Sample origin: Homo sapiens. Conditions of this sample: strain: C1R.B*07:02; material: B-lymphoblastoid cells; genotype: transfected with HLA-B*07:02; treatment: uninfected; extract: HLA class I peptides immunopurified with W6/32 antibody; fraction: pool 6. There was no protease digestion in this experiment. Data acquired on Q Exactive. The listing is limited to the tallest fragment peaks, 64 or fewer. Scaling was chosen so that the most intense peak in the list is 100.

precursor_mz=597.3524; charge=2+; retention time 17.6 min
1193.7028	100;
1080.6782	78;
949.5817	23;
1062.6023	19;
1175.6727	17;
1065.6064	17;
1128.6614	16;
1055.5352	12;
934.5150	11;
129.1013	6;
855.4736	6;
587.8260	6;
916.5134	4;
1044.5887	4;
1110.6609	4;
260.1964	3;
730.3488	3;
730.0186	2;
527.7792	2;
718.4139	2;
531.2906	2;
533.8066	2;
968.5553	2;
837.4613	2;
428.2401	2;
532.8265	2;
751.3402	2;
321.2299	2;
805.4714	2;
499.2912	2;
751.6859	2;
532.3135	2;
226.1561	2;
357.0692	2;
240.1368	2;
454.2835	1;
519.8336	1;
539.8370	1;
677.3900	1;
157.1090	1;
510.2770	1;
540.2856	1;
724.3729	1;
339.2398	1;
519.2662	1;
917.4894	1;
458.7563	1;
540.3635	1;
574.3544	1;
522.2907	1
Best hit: KPIHNSKEKI [99%]
Formula: C53H92N16O15; Precursor mass error: -2.1 ppm; Source protein: Serum response factor-binding protein 1 (SRFBP1, Q8NEF9); Location: 179-188; Precursor neutral mass: 1192.690 Da
Fragment ions: 1193.7028 precursor; 1062.6023 b9; 1065.6064 y9; 934.5150 b8; 855.4736 y7; 916.5134 b8-H2O; 1044.5887 b9-H2O; 260.1964 y2; 718.4139 y6; 968.5553 y8; 837.4613 y7-H2O; 428.2401 y7++; 321.2299 b3-H2O; 805.4714 b7; 226.1561 b2; 339.2398 b3; 917.4894 b8-NH3; 458.7563 b8-H2O++